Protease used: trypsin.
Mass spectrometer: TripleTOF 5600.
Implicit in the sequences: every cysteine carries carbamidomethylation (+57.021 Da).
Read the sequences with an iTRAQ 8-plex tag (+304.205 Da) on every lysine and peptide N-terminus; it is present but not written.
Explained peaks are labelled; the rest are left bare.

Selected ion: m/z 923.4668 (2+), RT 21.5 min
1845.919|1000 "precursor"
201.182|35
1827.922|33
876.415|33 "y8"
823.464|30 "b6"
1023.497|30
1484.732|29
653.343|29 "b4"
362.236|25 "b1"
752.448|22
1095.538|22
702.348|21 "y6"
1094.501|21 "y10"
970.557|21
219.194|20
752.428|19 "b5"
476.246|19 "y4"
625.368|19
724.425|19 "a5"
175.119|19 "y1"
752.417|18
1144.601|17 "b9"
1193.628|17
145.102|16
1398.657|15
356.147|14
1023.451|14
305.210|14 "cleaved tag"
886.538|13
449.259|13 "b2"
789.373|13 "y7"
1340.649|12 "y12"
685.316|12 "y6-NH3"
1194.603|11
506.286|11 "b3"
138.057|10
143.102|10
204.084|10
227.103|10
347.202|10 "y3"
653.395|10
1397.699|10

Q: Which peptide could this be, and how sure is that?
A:
1) GSGFVAFSSPEEATR: 99%

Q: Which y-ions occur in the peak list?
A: y1, y3, y4, y6, y7, y8, y10 and y12.